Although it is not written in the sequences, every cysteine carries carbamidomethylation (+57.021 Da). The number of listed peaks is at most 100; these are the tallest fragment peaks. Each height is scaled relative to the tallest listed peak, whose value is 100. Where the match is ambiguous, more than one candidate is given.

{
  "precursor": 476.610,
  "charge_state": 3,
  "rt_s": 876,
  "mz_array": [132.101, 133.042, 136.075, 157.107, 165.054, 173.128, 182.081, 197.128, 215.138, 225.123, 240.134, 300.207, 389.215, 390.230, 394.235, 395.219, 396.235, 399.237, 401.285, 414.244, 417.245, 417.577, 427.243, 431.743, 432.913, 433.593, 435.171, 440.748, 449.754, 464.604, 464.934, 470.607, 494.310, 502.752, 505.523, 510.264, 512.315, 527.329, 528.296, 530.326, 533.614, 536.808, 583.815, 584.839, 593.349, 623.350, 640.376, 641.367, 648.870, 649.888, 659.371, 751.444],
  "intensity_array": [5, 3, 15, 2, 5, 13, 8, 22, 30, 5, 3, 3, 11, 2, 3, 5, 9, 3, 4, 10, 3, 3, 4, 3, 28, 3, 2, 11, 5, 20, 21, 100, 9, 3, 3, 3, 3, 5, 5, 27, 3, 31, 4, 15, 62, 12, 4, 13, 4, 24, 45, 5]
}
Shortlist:
1. ELLREKEERIL (0.99)
PTMs: none
Molecular formula: C62H110N18O20
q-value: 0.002
Protein: Angiomotin (Amot, Q8VHG2)
Taxon: Mus musculus
Stretches of unproven order: R9-I10
Fragment matches: {"p-18(3+)": 470.607, "y9(2+)": 593.349, "y5": 659.371, "y8(2+)": 536.808, "a2": 215.138, "y4": 530.326, "y10(2+)": 649.888, "y9-17(2+)": 584.839, "b5": 641.367, "b5-18": 623.350, "b7-18(2+)": 440.748, "internal REK": 414.244, "b4-18": 494.310, "internal REK-18": 396.235, "y8-17(2+)": 528.296, "b2-18": 225.123, "internal LREK": 527.329, "y1": 132.101, "b6-18": 751.444, "b7(2+)": 449.754, "y3": 401.285, "b9-17(2+)": 583.815, "b10(2+)": 648.870, "y10(3+)": 433.593, "y6(2+)": 394.235, "b4": 512.315, "internal LRE": 399.237}

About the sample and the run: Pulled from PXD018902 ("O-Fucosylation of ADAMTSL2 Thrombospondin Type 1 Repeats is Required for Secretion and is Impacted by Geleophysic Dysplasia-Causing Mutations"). The analysed material came from Mus musculus. The study maps glycan modifications on the thrombospondin type 1 repeats of ADAMTSL2, including O-fucosylation, glucose-fucose elongation, C-mannosylation and N-glycosylation. Recombinant mouse ADAMTSL2 (wild type or the geleophysic dysplasia mutant S641L) was expressed in HEK293T cells, purified and digested with trypsin or chymotrypsin for glycopeptide mass spectrometry. Conditions of this sample: strain: HEK293T (expression host); material: purified recombinant ADAMTSL2-Myc-6xHis protein. Proteolysis: chymotrypsin. Acquisition details: instrument Q Exactive, fragmentation HCD.